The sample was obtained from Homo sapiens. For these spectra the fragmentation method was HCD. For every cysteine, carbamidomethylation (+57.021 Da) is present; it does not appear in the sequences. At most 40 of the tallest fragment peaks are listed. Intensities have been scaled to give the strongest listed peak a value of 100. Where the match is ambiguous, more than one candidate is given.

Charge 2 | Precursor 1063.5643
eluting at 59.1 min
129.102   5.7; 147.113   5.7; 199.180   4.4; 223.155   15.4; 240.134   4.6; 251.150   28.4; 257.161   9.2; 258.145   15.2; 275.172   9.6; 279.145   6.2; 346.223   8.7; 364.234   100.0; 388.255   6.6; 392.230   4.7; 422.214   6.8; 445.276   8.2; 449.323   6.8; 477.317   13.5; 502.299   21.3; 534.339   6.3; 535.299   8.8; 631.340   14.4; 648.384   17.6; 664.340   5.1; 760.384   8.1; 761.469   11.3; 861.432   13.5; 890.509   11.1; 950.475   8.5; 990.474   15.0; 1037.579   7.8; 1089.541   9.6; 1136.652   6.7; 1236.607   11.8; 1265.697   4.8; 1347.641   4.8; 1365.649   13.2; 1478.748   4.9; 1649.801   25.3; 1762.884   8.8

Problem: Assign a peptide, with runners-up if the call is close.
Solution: ILHLGNIEFVETEEGGLQK
Confidence in the match: 99%

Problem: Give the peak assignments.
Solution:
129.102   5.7 [y1-H2O]; 147.113   5.7 [y1]; 199.180   4.4 [a2]; 223.155   15.4 [internal LH-CO]; 240.134   4.6 [n/a]; 251.150   28.4 [internal LH]; 257.161   9.2 [y2-H2O]; 258.145   15.2 [y2-NH3]; 275.172   9.6 [y2]; 279.145   6.2 [n/a]; 346.223   8.7 [b3-H2O]; 364.234   100.0 [b3]; 388.255   6.6 [y3]; 392.230   4.7 [n/a]; 422.214   6.8 [internal HLGN]; 445.276   8.2 [y4]; 449.323   6.8 [a4]; 477.317   13.5 [b4]; 502.299   21.3 [y5]; 534.339   6.3 [b5]; 535.299   8.8 [n/a]; 631.340   14.4 [y6]; 648.384   17.6 [b6]; 664.340   5.1 [n/a]; 760.384   8.1 [y7]; 761.469   11.3 [b7]; 861.432   13.5 [y8]; 890.509   11.1 [b8]; 950.475   8.5 [y17++]; 990.474   15.0 [y9]; 1037.579   7.8 [b9]; 1089.541   9.6 [y10]; 1136.652   6.7 [b10]; 1236.607   11.8 [y11]; 1265.697   4.8 [b11]; 1347.641   4.8 [y12-H2O]; 1365.649   13.2 [y12]; 1478.748   4.9 [y13]; 1649.801   25.3 [y15]; 1762.884   8.8 [y16]

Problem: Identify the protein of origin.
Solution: Unconventional myosin-Ig (MYO1G, B0I1T2), residues 279 to 297.

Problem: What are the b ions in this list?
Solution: b3, b4, b5, b6, b7, b8, b9, b10 and b11.

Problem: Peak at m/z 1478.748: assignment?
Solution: The m/z 1478.748 peak is y13, meaning the last 13 residues (IEFVETEEGGLQK), charge 1+.